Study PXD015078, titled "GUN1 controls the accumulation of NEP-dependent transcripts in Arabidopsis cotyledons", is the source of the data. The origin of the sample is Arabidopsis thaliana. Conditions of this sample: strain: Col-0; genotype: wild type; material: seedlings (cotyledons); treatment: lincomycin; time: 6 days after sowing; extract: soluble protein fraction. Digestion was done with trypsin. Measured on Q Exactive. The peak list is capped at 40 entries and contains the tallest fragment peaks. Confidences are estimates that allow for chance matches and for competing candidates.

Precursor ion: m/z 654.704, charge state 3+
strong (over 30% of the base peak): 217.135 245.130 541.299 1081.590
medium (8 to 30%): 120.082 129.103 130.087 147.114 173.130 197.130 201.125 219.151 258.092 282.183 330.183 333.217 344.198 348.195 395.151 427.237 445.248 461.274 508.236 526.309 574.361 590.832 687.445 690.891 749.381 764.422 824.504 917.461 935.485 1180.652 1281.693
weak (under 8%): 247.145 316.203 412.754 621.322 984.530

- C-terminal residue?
  Lysine, written K.

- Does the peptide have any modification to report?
  Yep: cyclisation to pyroglutamate on the N-terminus and carbamidomethylation on C10.

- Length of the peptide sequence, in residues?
  Residue count: 17.

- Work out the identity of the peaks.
  147.114	y1 +K
333.217	y3 +SV
461.274	y4 +Q
574.361	y5 +L
687.445	y6 +I
824.504	y7 +H
412.754	y7++
984.530	y8 +C[+57.0215]
1081.590	y9 +P
541.299	y9++
1180.652	y10 +V
590.832	y10++
1281.693	y11 +T
690.891	y12++ +V
764.422	y13++ +F
129.103	y1-H2O
130.087	y1-NH3
197.130	a2
173.130	internal-VT-CO
201.125	internal-VT
217.135	internal-PF-CO
219.151	internal-FV-CO
245.130	internal-PF
247.145	internal-FV
258.092	internal-PC[+57.0215]
330.183	internal-FVT-H2O
344.198	internal-PFV
348.195	internal-FVT
395.151	internal-PC[+57.0215]H
445.248	internal-PFVT
508.236	internal-PC[+57.0215]HI
621.322	internal-PC[+57.0215]HIL
749.381	internal-PC[+57.0215]HILQ
120.082	imm. F

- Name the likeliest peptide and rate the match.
  [-17.0265]-QILPFVTVPC[+57.0215]HILQSVK [very high, 99%]

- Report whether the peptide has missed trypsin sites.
  The peptide contains none.

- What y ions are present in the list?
  y1, y3, y4, y5, y6, y7, y8, y9, y10, y11, y12 and y13.

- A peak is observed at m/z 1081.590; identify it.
  m/z 1081.590, ion y9, the last 9 residues (PCHILQSVK), charge 1+.